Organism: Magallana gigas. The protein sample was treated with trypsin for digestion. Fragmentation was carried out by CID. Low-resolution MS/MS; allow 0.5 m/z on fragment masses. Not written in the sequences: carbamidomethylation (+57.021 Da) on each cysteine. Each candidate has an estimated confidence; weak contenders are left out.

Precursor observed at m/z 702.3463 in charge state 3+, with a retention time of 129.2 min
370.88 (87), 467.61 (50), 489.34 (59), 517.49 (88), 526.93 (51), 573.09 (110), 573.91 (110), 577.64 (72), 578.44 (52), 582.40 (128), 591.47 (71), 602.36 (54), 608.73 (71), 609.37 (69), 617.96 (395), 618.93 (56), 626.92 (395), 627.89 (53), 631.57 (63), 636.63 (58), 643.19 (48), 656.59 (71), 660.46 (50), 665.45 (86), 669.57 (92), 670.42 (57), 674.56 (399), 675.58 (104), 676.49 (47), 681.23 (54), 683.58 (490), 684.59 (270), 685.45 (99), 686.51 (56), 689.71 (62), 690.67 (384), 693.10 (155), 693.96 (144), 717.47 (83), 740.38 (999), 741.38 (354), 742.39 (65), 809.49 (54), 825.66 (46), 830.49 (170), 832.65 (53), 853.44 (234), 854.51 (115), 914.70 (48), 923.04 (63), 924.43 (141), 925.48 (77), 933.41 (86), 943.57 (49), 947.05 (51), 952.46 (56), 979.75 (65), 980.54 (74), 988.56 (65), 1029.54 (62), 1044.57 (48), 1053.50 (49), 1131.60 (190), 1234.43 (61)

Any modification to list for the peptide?
No modifications to list.

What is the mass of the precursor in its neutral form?
2104.017 Da, the result of (m/z minus 1.00728) times 3.

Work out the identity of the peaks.
ion	m/z
y4+	643.19
y5+ +P	740.38
y5++	370.88
y6+ +L	853.44
y7+ +A	924.43
y8+ +E	1053.50
y16++	988.56
b9++	526.93
b10++ +E	591.47
b11++ +A	626.92
b12++ +L	683.58
b8-H2O+	933.41
b10-H2O++	582.40
b11-H2O++	617.96
b12-H2O++	674.56
y5+ isotope	741.38
y6+ isotope	854.51
y7+ isotope	925.48

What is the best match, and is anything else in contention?
EYSNKDTLTEALPYFWK
Assignment confidence: 99%

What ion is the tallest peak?
mz=740.38; ion=y5+; description=the last 5 residues (PYFWK), charge 1+